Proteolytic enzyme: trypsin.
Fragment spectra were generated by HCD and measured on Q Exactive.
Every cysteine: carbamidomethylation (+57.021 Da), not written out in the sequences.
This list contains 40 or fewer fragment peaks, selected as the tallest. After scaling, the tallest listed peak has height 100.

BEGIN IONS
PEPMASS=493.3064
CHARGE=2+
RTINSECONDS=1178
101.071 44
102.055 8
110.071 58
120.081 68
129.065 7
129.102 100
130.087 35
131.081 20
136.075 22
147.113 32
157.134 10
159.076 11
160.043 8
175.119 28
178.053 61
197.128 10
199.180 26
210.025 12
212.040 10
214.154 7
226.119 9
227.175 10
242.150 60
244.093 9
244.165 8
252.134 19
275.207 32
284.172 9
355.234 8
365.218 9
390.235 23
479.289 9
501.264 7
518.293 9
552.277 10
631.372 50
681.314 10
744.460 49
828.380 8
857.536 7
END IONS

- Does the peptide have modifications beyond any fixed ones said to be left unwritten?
  None to report.

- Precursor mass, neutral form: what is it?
  Mass (neutral) 984.598 Da, computed as (m/z − 1.00728) × 2.

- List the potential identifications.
  GAILLQDKK
Conf.: 0.99
Other candidates: none

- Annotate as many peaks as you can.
    101.071 a2
  129.065 b2
  129.102 y1-H2O
  130.087 y1-NH3
  147.113 y1
  214.154 a3
  242.150 b3
  275.207 y2
  355.234 b4
  390.235 y3
  501.264 y4-NH3
  518.293 y4
  631.372 y5
  744.460 y6
  857.536 y7

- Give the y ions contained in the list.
  y1, y2, y3, y4, y5, y6 and y7.

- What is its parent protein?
  ER degradation-enhancing alpha-mannosidase-like protein 2 (EDEM2, Q9BV94), residues 267 to 275.